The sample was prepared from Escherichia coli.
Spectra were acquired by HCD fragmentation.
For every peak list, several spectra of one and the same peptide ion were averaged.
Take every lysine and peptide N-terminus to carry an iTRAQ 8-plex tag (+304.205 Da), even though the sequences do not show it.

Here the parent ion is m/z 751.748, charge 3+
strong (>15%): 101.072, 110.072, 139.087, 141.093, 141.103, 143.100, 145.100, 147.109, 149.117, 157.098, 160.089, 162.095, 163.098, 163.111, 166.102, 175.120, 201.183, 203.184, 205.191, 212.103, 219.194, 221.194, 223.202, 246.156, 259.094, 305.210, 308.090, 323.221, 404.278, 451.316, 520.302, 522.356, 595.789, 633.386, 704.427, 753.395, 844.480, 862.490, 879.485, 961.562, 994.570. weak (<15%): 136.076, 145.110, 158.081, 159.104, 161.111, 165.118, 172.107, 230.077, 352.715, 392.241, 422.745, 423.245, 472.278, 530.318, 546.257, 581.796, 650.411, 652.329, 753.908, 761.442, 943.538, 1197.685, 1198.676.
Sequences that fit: {"SGALAGTVLNDANN(+0.98)QAK": 0.70, "SGALAGTVLNDAN(+0.98)NQAK": 0.25}
The fragments leave the site open.
Protein's organism: Escherichia coli
Peak labels (top candidate): 101.07 Imm-Q | 305.21 intact tag | 392.24 b1 | 451.32 y1 | 520.30 b3 | 522.36 y2 | 633.39 b4 | 650.41 y3 | 704.43 b5 | 761.44 b6 | 844.48 b7-H2O | 862.49 b7 | 879.49 y5 | 961.56 b8